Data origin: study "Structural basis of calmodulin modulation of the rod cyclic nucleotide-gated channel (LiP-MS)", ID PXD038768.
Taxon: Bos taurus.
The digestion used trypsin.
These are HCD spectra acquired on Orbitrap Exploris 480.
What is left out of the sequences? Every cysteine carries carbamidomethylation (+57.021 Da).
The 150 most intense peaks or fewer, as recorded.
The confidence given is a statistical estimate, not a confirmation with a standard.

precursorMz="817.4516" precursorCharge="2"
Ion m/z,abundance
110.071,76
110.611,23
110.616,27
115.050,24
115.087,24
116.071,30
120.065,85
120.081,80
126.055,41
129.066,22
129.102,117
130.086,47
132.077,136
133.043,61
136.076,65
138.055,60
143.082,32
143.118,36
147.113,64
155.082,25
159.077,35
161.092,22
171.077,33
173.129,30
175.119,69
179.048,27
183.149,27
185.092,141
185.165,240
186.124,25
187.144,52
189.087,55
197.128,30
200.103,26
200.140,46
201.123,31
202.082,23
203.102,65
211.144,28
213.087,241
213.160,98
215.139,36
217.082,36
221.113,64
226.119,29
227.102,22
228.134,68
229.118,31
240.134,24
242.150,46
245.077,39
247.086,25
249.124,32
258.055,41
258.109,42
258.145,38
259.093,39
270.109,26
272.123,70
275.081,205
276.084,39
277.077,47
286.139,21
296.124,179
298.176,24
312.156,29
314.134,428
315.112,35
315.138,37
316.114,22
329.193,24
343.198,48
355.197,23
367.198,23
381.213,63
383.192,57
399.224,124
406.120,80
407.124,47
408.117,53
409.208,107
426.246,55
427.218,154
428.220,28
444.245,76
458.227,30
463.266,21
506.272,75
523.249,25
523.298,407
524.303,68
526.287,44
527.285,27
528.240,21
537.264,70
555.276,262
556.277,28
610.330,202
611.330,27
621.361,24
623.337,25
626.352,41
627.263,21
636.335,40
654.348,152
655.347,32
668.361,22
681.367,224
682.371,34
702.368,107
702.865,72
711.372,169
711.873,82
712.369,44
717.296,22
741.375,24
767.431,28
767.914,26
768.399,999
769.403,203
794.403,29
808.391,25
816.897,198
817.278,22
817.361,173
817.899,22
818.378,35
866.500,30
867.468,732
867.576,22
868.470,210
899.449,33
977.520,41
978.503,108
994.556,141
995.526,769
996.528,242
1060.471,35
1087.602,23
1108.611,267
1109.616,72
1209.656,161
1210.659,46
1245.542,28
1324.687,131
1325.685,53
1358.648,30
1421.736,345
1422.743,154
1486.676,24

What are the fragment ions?
155.082 int(PG), 159.077 int(SA), 175.119 y1, 183.149 int(LP-CO), 185.092 int(SP), 185.165 a2, 187.144 int(TL-CO), 189.087 int(DT-CO), 197.128 int(TL-H2O), 200.140 int(QV-CO), 211.144 int(LP), 213.087 int(PD), 213.160 b2, 215.139 int(TL), 217.082 int(DT), 228.134 int(QV), 240.134 int(VSA-H2O), 242.150 int(LQ), 258.145 int(VSA), 296.124 int(PDT-H2O), 314.134 int(PDT), 315.138 int(PDT) 13C, 329.193 y3, 343.198 int(TLQ), 426.246 y4, 427.218 int(LPDT), 428.220 int(LPDT) 13C, 458.227 int(DTLQ), 506.272 y5-NH3, 523.298 y5, 524.303 y5 13C, 526.287 b5, 555.276 int(PDTLQ), 556.277 int(PDTLQ) 13C, 610.330 y6, 611.330 y6 13C, 621.361 b6-H2O, 654.348 int(PDTLQV), 655.347 int(PDTLQV) 13C, 681.367 y7, 682.371 y7 13C, 702.368 y14-H2O^2+, 702.865 y14-H2O^2+ 13C, 711.372 y14^2+, 711.873 y14^2+ 13C, 712.369 y14^2+ 13C2, 767.431 b7, 767.914 y15^2+, 768.399 y8, 769.403 y8 13C, 866.500 b8, 867.468 y9, 868.470 y9 13C, 977.520 y10-H2O, 978.503 y10-NH3, 995.526 y10, 996.528 y10 13C, 1108.611 y11, 1109.616 y11 13C, 1209.656 y12, 1210.659 y12 13C, 1324.687 y13, 1325.685 y13 13C, 1421.736 y14, 1422.743 y14 13C

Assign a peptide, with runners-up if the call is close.
VLPDTLQVSASPPGPR, probability 99%

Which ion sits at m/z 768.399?
The peak at m/z 768.399 is assigned to y8, which represents the last 8 residues (SASPPGPR), charge 1+.

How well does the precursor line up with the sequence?
The m/z calculates to 817.4490, so the error is +3.1 ppm.